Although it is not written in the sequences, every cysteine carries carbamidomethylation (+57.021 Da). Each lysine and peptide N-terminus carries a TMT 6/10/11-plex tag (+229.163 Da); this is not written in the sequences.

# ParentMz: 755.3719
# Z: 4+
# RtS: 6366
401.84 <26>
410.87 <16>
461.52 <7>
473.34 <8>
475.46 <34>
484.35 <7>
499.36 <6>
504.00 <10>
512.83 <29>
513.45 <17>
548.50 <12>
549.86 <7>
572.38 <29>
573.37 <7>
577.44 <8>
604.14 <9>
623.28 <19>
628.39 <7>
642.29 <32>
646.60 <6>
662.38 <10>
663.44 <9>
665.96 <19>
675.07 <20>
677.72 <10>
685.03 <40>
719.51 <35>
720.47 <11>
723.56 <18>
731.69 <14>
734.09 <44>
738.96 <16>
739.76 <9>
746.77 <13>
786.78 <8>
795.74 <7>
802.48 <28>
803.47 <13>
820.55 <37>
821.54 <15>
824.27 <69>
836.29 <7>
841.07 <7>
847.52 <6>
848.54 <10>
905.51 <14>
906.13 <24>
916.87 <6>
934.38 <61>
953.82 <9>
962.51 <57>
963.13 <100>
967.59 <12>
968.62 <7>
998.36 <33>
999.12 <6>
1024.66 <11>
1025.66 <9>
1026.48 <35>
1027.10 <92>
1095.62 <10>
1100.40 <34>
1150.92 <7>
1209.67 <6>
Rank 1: EGGVFTFGAGGYGQLGHNSTSHEINPR
Conf.: 99%
PTMs: only the fixed ones
Chemical formula: C129[13C]4H197N38[15N]O42
Monoisotopic mass: 3017.4583 Da
Mass error: +0.1 ppm
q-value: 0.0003
Protein: Probable E3 ubiquitin-protein ligase HERC4 (HERC4, Q5GLZ8)
Residues: 260-286
Marked peaks: 473.34 = b3 | 499.36 = y4 | 549.86 = y15+++ | 572.38 = b4 | 573.37 = b4 13C | 623.28 = y17+++ | 628.39 = y5 | 642.29 = y18+++ | 646.60 = y11++ | 675.07 = y12++ | 685.03 = y20+++ | 719.51 = b5 | 720.47 = b5 13C | 731.69 = y13++ | 734.09 = y21+++ | 795.74 = y14++ | 802.48 = b6-H2O | 803.47 = b6-H2O 13C | 820.55 = b6 | 821.54 = b6 13C | 824.27 = y15++ | 836.29 = b15++ | 905.51 = y16++ | 934.38 = y17++ | 962.51 = y18++ | 967.59 = b7 | 968.62 = b7 13C | 998.36 = y19++ | 1024.66 = b8 | 1025.66 = b8 13C | 1026.48 = y20++ | 1095.62 = b9 | 1100.40 = y21++ | 1150.92 = y22++ | 1209.67 = b11

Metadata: Taxon: Homo sapiens. Sample conditions: run type: fraction series; strain: Jurkat; material: cells; health: T-cell acute lymphoblastic leukemia cell line; time: 4 hours; tmt channels: vehicle (DMSO) x3, ALV1 1 µM, ALV2 1 µM; fraction: 13. The peptides result from digestion with trypsin. Instrument: Orbitrap Fusion Lumos; fragmentation: CID. Fragment m/z values are accurate only to about 0.5.